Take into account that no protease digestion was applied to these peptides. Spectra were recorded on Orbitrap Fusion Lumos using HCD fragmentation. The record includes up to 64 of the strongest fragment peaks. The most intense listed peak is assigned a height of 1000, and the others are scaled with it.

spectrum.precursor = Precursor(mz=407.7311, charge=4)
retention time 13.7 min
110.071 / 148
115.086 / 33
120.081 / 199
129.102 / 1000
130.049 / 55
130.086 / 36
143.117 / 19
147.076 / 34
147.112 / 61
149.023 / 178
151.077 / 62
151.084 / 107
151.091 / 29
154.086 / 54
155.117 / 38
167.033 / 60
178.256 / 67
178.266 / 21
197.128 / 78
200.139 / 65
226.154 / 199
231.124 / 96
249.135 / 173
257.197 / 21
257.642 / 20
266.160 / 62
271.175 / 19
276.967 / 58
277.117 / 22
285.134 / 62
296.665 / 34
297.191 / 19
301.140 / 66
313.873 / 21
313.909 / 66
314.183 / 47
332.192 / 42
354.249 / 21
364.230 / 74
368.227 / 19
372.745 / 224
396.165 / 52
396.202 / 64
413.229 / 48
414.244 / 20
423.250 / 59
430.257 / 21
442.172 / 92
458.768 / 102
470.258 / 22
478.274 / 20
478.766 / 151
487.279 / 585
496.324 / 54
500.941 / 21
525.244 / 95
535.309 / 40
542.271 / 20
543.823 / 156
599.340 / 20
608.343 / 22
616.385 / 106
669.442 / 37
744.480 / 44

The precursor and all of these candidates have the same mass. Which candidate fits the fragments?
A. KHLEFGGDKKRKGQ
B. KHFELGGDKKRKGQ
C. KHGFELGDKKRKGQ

KHFELGGDKKRKGQ (B).

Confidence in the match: secure, 99%
Assigned peaks: 487.279 y9++, 372.745 y6++, 120.081 imm. F, 249.135 b2-NH3+, 543.823 y10++, 478.766 y9-NH3++, 110.071 imm. H, 616.385 y5+, 458.768 y8++, 525.244 b4-NH3+, 364.230 y6-NH3++, 396.202 b3-NH3+, 285.134 internal HF, 266.160 b2+, 130.049 y1-NH3+, 413.229 b3+, 314.183 y3-H2O+, 744.480 y6+, 332.192 y3+, 535.309 y10-NH3++, 147.076 y1+, 608.343 y11++, 277.117 internal FE, 257.197 internal KK, 430.257 y7++, 599.340 y11-H2O++, 478.274 y9-H2O++, 542.271 b4+